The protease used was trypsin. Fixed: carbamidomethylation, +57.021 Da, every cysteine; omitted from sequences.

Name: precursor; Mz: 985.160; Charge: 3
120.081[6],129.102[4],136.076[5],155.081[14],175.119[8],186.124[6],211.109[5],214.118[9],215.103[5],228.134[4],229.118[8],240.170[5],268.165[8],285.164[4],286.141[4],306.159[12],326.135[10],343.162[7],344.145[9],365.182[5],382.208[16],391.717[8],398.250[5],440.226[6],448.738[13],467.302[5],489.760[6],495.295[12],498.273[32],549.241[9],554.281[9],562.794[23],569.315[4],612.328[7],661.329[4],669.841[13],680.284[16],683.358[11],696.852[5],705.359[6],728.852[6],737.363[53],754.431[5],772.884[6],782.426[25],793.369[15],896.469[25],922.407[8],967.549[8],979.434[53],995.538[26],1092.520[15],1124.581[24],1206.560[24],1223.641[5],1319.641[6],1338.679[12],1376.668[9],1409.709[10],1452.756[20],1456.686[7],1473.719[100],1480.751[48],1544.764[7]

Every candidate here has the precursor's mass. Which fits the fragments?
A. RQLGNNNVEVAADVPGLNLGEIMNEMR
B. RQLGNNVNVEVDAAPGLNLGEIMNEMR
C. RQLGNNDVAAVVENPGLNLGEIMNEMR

RQLGNNVNVEVDAAPGLNLGEIMNEMR (B). Ion matches (b and y): 22 for A, 34 for B and 18 for C.

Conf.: very high
Interpreted peaks:
- y(1), 175.119
- y(2), 306.159
- y(4), 549.241
- y(5), 680.284
- y(6), 793.369
- y(7), 922.407
- y(8), 979.434
- y(9), 1092.520
- y(10), 1206.560
- y(11), 1319.641
- y(12), 1376.668
- y(13), 1473.719
- y(13)^2+, 737.363
- y(14), 1544.764
- y(14)^2+, 772.884
- b(2), 285.164
- b(3), 398.250
- b(5), 569.315
- b(6), 683.358
- b(7), 782.426
- b(7)^2+, 391.717
- b(8), 896.469
- b(8)^2+, 448.738
- b(9), 995.538
- b(9)^2+, 498.273
- b(10), 1124.581
- b(10)^2+, 562.794
- b(11), 1223.641
- b(11)^2+, 612.328
- b(12), 1338.679
- b(12)^2+, 669.841
- b(13), 1409.709
- b(13)^2+, 705.359
- b(14), 1480.751
- y(13)-17, 1456.686
- y(13)-17^2+, 728.852
- b(8)-17^2+, 440.226
- b(9)-17^2+, 489.760
- b(10)-17^2+, 554.281
- b(12)-17^2+, 661.329
- b(13)-17^2+, 696.852
- a(7), 754.431
- a(9), 967.549
- a(14), 1452.756
- int PG, 155.081
- int NV-28, 186.124
- int VE-18, 211.109
- int NV, 214.118
- int VD, 215.103
- int LN, 228.134
- int VE, 229.118
- int PGL, 268.165
- int VDA, 286.141
- int EVD-18, 326.135
- int NVE, 343.162
- int EVD, 344.145
- int PGLN, 382.208
- int PGLNL, 495.295